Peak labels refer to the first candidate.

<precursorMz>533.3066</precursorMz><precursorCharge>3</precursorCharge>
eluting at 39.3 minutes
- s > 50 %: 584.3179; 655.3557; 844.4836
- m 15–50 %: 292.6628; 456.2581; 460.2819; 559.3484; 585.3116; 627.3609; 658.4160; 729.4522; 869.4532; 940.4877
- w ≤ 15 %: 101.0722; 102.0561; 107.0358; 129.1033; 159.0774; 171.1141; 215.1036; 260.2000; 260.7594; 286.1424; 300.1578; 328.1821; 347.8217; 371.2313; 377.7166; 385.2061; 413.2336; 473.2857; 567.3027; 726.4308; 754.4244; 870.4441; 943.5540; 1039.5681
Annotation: 655.36 [b6] | 844.48 [y8] | 584.32 [b5] | 559.35 [y5] | 869.45 [b8] | 627.36 [a6] | 456.26 [b4] | 460.28 [y4] | 729.45 [y7] | 658.42 [y6] | 292.66 [b5^2+] | 940.49 [b9] | 328.18 [b6^2+] | 286.14 [AVD internal] | 754.42 [b7] | 129.10 [y1-18] | 260.20 [y2] | 171.11 [GI internal] | 726.43 [a7] | 943.55 [y9] | 101.07 [imm(Q)] | 215.10 [VD internal] | 371.23 [y3-18] | 1039.57 [b10] | 300.16 [GIE internal] | 377.72 [b7^2+] | 102.06 [imm(E)]
Candidate: RGIEQAVDAVVAELK
Probability correct: 0.99
Alternatives: nothing close
Modifications: none
Theoretical neutral mass: 1596.8835 Da
Protein: Chaperonin GroEL (groEL, A0A8S0XW11)
Organism: Acididesulfobacillus acetoxydans
Residues the ladder does not order: R1-E4, A12-E13, L14-K15

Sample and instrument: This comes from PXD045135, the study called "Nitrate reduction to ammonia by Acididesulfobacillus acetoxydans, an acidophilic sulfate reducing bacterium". The sample analysed here came from Acididesulfobacillus acetoxydans. Sample details: strain: DSM 29876; material: cells; medium: anoxic basal medium with glycerol and yeast extract; time: mid-exponential phase; treatment: nitrate as electron acceptor (20 mM nitrate). The sample was digested using trypsin. MS2 spectra: HCD, acquired on Orbitrap Exploris 480.